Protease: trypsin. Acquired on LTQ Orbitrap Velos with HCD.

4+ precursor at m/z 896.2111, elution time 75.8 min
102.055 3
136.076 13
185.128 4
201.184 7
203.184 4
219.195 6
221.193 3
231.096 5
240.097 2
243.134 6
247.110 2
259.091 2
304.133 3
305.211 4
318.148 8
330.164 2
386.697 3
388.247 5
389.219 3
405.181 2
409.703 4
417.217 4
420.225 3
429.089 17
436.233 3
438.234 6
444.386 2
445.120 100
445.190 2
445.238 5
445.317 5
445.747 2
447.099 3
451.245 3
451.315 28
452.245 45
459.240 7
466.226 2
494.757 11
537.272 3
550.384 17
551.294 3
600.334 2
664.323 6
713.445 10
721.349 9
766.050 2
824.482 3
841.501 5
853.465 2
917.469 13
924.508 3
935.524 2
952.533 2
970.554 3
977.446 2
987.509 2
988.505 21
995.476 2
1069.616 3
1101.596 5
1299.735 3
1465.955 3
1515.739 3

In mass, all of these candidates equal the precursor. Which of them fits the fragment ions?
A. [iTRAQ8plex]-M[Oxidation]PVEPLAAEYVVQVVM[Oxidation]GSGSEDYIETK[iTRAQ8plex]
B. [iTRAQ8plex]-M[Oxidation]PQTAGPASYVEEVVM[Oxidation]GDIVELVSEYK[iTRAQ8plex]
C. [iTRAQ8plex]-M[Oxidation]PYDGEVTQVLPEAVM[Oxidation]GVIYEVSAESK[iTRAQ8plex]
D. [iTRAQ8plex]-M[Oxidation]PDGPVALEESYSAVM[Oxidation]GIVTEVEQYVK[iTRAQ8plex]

D, that is, [iTRAQ8plex]-M[Oxidation]PDGPVALEESYSAVM[Oxidation]GIVTEVEQYVK[iTRAQ8plex].

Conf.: 99%
Matched peaks: 102.055 immonium E | 136.076 immonium Y | 304.133 internal VM[Oxidation]G | 305.211 cleaved tag | 318.148 internal AVM[Oxidation] | 330.164 internal VTE | 405.181 internal SAVM[Oxidation] | 417.217 internal VM[Oxidation]GI | 451.315 y1 | 452.245 b1 | 466.226 internal PDGPV | 537.272 internal PDGPVA | 550.384 y2 | 600.334 b3-CH4SO | 664.323 b3 | 713.445 y3 | 721.349 b4 | 824.482 y4-NH3 | 841.501 y4 | 853.465 b6-CH4SO | 917.469 b6 | 924.508 b7-CH4SO | 952.533 y5-H2O | 970.554 y5 | 988.505 b7 | 1069.616 y6 | 1101.596 b8